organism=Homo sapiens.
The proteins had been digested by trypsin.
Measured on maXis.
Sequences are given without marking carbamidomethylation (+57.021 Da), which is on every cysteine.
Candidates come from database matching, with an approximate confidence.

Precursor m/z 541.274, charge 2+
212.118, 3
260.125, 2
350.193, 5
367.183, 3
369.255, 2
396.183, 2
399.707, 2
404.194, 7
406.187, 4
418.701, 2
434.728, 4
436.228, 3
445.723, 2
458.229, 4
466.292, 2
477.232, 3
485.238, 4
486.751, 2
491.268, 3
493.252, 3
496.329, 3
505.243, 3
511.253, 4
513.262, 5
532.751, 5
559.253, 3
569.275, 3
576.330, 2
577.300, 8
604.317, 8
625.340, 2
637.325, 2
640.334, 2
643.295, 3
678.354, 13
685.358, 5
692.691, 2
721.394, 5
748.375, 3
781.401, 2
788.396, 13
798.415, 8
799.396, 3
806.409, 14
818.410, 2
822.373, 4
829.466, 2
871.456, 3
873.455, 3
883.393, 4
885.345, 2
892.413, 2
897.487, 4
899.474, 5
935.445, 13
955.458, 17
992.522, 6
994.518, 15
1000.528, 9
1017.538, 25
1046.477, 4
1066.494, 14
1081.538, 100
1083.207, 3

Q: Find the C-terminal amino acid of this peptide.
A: Lysine, i.e. K.

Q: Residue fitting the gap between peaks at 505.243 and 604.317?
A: It works out to 99.074, which fits valine (V) (residue mass 99.068).

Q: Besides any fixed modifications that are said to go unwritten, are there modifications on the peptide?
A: Yes (oxidation on M1).

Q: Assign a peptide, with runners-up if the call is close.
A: M(ox)KQTVEAMK (very strong)

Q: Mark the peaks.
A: 367.183: b6(2+) | 404.194: b3 | 458.229: int(QTVE) | 505.243: b4 | 532.751: parent-17(2+) | 577.300: y5 | 604.317: b5 | 678.354: y6 | 788.396: y7-18 | 806.409: y7 | 935.445: b8 | 1081.538: parent

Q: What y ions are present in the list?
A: y5, y6 and y7.